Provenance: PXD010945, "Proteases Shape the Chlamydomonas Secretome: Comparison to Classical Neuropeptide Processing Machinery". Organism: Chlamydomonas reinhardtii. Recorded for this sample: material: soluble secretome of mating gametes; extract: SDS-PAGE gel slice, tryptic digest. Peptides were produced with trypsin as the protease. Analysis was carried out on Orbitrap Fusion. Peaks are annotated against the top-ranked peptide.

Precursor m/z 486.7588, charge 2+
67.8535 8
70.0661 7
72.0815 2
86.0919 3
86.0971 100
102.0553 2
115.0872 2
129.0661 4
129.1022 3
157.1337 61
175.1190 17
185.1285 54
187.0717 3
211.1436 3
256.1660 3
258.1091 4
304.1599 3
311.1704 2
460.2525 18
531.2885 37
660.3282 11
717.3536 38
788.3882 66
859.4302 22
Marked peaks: y1 +R = 175.1190, y2 +E = 304.1599, y4 +GV = 460.2525, y5 +A = 531.2885, y6 +E = 660.3282, y7 +G = 717.3536, y8 +A = 788.3882, y9 +A = 859.4302, b2 +LA = 185.1285, b3 +A = 256.1660, a2 = 157.1337, internal-AG = 129.0661, internal-GE = 187.0717, internal-AGE = 258.1091, V immonium = 72.0815, L/I immonium = 86.0971, E immonium = 102.0553
Best candidate: LAAGEAGVER
Chance of being right: 0.99
Mods: none; Molecular formula: C40H69N13O15; Matched intensity: 94%; Organism: Chlamydomonas reinhardtii; Observed mass: 971.503 Da; Residues the ladder does not order: G7-V8